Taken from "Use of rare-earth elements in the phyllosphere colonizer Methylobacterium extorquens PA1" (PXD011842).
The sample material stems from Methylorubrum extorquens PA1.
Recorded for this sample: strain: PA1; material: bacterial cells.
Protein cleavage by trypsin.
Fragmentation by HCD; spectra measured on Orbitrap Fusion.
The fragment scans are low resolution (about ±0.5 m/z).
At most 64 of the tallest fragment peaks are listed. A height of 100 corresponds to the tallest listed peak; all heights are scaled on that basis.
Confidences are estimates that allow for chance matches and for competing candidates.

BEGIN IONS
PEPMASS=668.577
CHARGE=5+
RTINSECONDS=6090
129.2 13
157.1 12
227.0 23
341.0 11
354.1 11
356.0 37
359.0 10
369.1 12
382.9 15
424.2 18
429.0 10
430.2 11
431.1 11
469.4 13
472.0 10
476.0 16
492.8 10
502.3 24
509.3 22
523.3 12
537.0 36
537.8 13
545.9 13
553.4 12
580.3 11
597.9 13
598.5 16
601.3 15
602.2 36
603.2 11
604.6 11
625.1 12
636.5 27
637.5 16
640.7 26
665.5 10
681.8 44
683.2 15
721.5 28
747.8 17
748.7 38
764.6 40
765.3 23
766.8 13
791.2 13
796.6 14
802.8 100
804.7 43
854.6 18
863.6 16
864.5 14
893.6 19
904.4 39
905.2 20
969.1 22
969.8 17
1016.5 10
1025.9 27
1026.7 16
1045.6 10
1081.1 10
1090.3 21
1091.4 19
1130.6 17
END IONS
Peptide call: VPAALALAGVAPEEIETVLLTHLHPDHAGGLVK
Estimated probability: 99%
Chemical formula: C152H248N40O44
Monoisotopic mass: 3337.8398 Da
Share of listed intensity explained: 34%
Bonds covered: 12 of 32
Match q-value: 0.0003
What each peak is:
| m/z | ion |
|---|---|
| 681.8 | y7 |
| 796.6 | y8 |
| 893.6 | y9 |
| 804.7 | y15(2+) |
| 904.4 | y17(2+) |
| 969.1 | y18(2+) |
| 1025.9 | y19(2+) |
| 802.8 | y22(3+) |
| 523.3 | b6 |
| 636.5 | b7 |
| 764.6 | b9 |
| 863.6 | b10 |
| 766.8 | b16(2+) |
| 129.2 | y1-H2O |